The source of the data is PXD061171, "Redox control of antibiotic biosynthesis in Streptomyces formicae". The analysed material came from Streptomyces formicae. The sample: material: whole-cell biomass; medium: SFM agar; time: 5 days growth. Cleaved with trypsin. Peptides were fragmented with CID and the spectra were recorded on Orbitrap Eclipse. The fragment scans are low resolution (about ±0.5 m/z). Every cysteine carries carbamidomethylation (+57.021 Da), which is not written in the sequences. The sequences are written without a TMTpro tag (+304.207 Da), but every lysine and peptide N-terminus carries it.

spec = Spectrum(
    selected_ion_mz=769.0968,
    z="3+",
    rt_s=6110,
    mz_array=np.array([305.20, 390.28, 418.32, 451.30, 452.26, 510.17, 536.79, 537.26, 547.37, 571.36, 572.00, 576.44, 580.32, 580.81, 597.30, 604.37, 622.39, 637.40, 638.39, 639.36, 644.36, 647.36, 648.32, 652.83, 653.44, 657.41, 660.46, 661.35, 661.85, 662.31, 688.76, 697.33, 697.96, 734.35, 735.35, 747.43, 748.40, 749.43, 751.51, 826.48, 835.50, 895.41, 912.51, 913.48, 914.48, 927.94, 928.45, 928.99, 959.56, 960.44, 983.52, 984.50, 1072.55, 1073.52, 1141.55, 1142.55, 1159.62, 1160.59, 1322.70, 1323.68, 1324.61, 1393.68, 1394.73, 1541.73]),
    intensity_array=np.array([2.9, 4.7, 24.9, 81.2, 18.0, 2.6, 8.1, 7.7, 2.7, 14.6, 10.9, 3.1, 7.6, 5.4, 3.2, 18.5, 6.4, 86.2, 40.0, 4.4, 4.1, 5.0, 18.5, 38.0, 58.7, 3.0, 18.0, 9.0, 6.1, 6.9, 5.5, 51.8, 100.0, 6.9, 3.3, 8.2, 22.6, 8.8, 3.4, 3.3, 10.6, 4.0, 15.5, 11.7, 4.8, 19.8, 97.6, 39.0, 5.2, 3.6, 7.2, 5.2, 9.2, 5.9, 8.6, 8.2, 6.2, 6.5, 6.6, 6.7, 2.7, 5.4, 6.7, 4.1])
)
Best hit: IELPSDLSYAFQWK (0.99)
Molecular formula: C97[13C]14H167N19[15N]4O29 | Calculated monoisotopic mass: 2304.2651 Da | Intensity explained: 62% | Backbone bonds with an ion: 10 of 13 | Source protein: Lipoprotein (KY5_5555c, A0A291QGJ4) | Neutral mass: 2304.269 Da
Interpreted peaks:
- 451.30: y1 +K
- 637.40: y2 +W
- 912.51: y4 +FQ
- 983.52: y5 +A
- 418.32: b1 +I
- 547.37: b2 +E
- 660.46: b3 +L
- 959.56: b6 +PSD
- 1072.55: b7 +L
- 536.79: b7^2
- 1159.62: b8 +S
- 580.32: b8^2
- 1322.70: b9 +Y
- 661.85: b9^2
- 1393.68: b10 +A
- 697.33: b10^2
- 928.45: b13^2 +FQW
- 747.43: y3-H2O
- 748.40: y3-NH3
- 895.41: y4-NH3
- 1141.55: b8-H2O
- 571.36: b8-H2O^2
- 652.83: b9-H2O^2
- 390.28: a1
- 452.26: y1 M+1
- 638.39: y2 M+1
- 661.35: b3 M+1
- 749.43: y3-NH3 M+1
- 960.44: b6 M+1
- 984.50: y5 M+1
- 1073.52: b7 M+1
- 1323.68: b9 M+1